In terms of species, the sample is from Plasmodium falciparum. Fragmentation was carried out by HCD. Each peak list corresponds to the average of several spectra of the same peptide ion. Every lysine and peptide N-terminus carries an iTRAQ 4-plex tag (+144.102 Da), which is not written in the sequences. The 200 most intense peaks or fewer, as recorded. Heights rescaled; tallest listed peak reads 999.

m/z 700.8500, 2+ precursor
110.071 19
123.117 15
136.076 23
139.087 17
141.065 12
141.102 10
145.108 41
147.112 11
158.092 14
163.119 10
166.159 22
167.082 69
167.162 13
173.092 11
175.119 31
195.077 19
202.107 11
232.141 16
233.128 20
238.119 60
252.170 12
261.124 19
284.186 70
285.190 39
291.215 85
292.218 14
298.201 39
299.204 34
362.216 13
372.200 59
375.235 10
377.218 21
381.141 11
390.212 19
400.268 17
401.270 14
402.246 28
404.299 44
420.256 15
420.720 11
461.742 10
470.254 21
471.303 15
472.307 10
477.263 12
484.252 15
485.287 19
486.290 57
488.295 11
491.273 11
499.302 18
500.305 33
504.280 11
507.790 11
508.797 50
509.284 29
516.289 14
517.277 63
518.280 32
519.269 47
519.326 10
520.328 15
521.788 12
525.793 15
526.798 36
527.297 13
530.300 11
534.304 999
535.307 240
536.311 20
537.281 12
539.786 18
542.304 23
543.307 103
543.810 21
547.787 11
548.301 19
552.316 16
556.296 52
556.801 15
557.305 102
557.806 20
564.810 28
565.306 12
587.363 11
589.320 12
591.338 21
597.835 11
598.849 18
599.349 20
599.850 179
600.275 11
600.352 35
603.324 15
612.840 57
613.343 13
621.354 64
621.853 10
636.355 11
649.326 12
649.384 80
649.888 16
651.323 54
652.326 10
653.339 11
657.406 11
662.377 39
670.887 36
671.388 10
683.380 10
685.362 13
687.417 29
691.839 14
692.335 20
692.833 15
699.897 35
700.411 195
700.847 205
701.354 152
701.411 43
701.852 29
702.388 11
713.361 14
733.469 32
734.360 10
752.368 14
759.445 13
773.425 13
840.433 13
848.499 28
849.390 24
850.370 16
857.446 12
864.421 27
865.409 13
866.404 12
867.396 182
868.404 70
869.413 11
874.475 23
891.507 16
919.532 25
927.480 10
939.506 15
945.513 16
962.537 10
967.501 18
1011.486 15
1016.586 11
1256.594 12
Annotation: 175.119 y1 +R, 534.304 y4 +PYV, 649.326 y5 +D, 864.421 y7 +NT, 1011.486 y8 +F, 232.141 b1 +S, 390.212 b3 +AS, 537.281 b4 +F, 651.323 b5 +N, 752.368 b6 +T, 867.396 b7 +D, 158.092 y1-NH3, 516.289 y4-H2O, 517.277 y4-NH3, 372.200 b3-H2O, 519.269 b4-H2O, 734.360 b6-H2O, 849.390 b7-H2O, 850.370 b7-NH3, 362.216 a3, 509.284 a4, 691.839 p-H2O^2, 692.335 p-NH3^2, 700.847 p^2, 233.128 PY-CO internal, 261.124 PY internal, 136.076 imm Y, 145.108 cleaved tag, 518.280 y4-NH3 isotope, 535.307 y4 isotope, 536.311 y4 2nd isotope, 652.326 b5 isotope, 692.833 p-NH3^2 isotope, 701.354 p^2 isotope, 701.852 p^2 2nd isotope, 868.404 b7 isotope, 869.413 b7 2nd isotope
Best hit: SASFNTDPYVR [confident]
Calculated mass: 1399.6854 Da
Order not fixed by the main ion series: A2-S3, P8-V10